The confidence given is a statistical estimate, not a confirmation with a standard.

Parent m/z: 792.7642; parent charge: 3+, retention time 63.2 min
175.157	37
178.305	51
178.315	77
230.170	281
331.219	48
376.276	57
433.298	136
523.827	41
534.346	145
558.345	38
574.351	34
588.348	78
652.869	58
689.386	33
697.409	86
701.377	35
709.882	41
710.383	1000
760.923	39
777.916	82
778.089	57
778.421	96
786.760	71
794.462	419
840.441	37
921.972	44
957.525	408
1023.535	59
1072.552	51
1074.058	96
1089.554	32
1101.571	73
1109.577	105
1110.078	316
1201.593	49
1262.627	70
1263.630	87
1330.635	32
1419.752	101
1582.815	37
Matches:
1) [+229.1629]-TGGLMK[+229.1629]EEDYPYTGK[+229.1629] 0.99
Chemical formula: C98[13C]12H173N20[15N]3O32S; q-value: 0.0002; Neutral mass: 2375.271 Da; Order taken from the database: G2-L4
What each peak is: 376.276 (y1) | 433.298 (y2) | 534.346 (y3) | 697.409 (y4) | 794.462 (y5) | 957.525 (y6) | 1072.552 (y7) | 1201.593 (y8) | 1330.635 (y9) | 1023.535 (y14^2+) | 331.219 (b1) | 558.345 (b4) | 689.386 (b5) | 523.827 (b6^2+) | 588.348 (b7^2+) | 652.869 (b8^2+) | 1419.752 (b9) | 710.383 (b9^2+) | 1582.815 (b10) | 840.441 (b11^2+) | 921.972 (b12^2+) | 701.377 (b9-18^2+) | 786.760 (precursor-18^3+) | 230.170 (cleaved tag)

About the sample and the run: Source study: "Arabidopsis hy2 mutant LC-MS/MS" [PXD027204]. The sample was prepared from Arabidopsis thaliana. The sample: strain: Col-4; material: seedlings; genotype: wild type; medium: half-strength Murashige and Skoog, 1% sucrose, agar; fraction: 5. Proteolysis: trypsin. Acquisition details: instrument Orbitrap Fusion Lumos, fragmentation HCD.